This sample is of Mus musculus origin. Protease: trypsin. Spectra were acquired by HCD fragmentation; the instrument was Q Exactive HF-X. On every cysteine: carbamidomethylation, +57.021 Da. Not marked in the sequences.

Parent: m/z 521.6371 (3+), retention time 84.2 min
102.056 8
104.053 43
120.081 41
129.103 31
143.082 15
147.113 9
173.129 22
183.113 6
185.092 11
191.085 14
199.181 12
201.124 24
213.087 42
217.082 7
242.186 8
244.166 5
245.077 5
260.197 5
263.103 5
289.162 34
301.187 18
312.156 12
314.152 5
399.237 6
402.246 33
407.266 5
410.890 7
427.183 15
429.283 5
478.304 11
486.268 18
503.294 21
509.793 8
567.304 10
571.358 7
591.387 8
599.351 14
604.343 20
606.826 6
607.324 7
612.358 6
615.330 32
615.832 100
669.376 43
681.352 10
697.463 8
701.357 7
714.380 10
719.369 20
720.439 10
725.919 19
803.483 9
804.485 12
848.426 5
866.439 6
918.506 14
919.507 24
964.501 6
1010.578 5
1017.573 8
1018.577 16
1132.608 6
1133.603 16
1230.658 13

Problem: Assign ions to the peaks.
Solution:
  289.162 y3 +GGR
  402.246 y4 +L
  503.294 y5 +T
  604.343 y6 +T
  719.369 y7 +D
  866.439 y8 +F
  242.186 b2 +LK
  697.463 b7
  486.268 y5-NH3
  701.357 y7-H2O
  848.426 y8-H2O
  120.081 imm(F)

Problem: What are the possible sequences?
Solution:
  LKVLATAFDTTLGGR: 99%
Another precursor seems to contribute: ISMPDVDLNFKGPK (3+), giving y1 147.113, b2 201.124, y2 244.166, y3 301.187, y4 429.283, y7 803.483, y8 918.506, y9 1017.573, y10 1132.608